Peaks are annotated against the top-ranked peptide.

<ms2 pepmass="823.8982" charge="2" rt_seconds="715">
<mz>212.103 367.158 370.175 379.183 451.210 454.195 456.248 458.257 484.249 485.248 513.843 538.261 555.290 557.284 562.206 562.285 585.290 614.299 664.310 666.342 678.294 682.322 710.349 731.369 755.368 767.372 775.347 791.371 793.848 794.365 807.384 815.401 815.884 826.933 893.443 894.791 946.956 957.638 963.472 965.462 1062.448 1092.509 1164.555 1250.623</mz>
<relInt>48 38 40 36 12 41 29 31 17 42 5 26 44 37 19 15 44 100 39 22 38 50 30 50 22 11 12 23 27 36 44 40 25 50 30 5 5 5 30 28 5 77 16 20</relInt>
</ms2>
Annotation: 678.29 -> y6 | 791.37 -> y7 +L | 963.47 -> y9 +AT | 1092.51 -> y10 +E | 731.37 -> y14^2+ | 484.25 -> b5 | 555.29 -> b6 +A | 755.37 -> b8 +EA | 614.30 -> y6-64 | 538.26 -> b6-17 | 1250.62 -> b13-18 | 815.40 -> p-17^2+
Ranking:
#1 ANVQAAEATLNNAGM[Oxidation]R, 90%
Modified residues: oxidation on M15; Theoretical neutral mass: 1645.7842 Da; Error: -1.4 ppm; Backbone bonds with an ion: 7 of 15; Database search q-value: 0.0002; Source protein: Secretion protein HlyD family protein (Amuc_1382, B2UKT3); Neutral mass: 1645.782 Da; Residues whose order the peaks leave open: A1-N2, V3-A5, N11-R16

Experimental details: Origin (species): Akkermansia muciniphila ATCC BAA-835. Sample details: strain: ATCC BAA-835; treatment: monoculture; medium: BHI base medium; material: cell pellet; time: 24 h. Protein digestion was performed with trypsin. The mass spectrometer used for acquisition was timsTOF Pro.